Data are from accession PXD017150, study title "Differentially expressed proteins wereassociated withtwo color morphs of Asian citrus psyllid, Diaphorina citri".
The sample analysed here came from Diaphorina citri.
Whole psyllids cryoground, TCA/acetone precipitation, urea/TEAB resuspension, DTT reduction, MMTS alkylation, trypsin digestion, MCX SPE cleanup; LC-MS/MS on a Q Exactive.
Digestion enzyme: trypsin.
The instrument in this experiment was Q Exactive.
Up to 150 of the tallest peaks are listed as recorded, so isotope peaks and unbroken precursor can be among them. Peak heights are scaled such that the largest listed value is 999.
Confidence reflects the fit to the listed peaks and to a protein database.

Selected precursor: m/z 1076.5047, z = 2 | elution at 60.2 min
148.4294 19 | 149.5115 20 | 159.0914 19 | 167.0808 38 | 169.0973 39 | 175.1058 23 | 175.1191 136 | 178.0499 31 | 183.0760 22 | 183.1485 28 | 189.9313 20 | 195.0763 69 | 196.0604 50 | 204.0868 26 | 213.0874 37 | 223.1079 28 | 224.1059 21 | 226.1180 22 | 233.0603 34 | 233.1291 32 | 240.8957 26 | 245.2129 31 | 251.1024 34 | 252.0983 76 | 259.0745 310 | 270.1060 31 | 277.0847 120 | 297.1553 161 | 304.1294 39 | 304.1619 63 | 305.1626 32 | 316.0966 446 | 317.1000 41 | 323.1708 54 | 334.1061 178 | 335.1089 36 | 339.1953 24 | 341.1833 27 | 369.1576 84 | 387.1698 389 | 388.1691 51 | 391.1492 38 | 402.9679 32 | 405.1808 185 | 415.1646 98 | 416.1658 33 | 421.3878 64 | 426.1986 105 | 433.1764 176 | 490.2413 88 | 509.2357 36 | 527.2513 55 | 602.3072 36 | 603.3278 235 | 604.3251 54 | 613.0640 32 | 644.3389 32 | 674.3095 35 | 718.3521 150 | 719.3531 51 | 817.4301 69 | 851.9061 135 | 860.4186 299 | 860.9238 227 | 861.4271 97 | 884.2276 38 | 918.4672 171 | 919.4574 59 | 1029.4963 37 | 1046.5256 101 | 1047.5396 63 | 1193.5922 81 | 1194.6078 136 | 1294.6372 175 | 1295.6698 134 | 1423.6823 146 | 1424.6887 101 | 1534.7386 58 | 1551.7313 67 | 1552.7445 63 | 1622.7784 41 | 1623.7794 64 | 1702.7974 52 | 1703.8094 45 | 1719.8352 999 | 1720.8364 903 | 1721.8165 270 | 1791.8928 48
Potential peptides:
1. EM(ox)GVPAQETFQTVDLWER (confidence 0.99)
Modifications: oxidation on M2
Calculated monoisotopic mass: 2150.9943 Da
Cleavages seen: 15 of 17
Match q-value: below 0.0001
From protein: Transgelin (LOC103505812, A0A3Q0IKN8)
Position in protein: 222-239
Taxon: Diaphorina citri
Order taken from the database: E1-M2, T12-V13
Fragment annotation:
mz,ion
159.0914,imm(W)
169.0973,int(PA)
175.1191,y(1)
213.0874,b(2)-CH4SO
259.0745,b(2)-H2O
270.1060,b(3)-CH4SO
277.0847,b(2)
297.1553,int(PAQ)
304.1619,y(2)
316.0966,b(3)-H2O
317.1000,b(3)-H2O iso1
334.1061,b(3)
335.1089,b(3) iso1
405.1808,a(4)
415.1646,b(4)-H2O
416.1658,b(4)-H2O iso1
426.1986,int(PAQE)
433.1764,b(4)
490.2413,y(3)
603.3278,y(4)
674.3095,int(PAQETF)
718.3521,y(5)
719.3531,y(5) iso1
851.9061,y(14)-NH3^2+
860.4186,y(14)^2+
860.9238,y(14)^2+ iso1
861.4271,y(14)^2+ iso2
918.4672,y(7)
1029.4963,y(8)-NH3
1046.5256,y(8)
1193.5922,y(9)
1294.6372,y(10)
1423.6823,y(11)
1424.6887,y(11) iso1
1551.7313,y(12)
1552.7445,y(12) iso1
1622.7784,y(13)
1623.7794,y(13) iso1
1702.7974,y(14)-NH3
1703.8094,y(14)-NH3 iso1
1719.8352,y(14)
1720.8364,y(14) iso1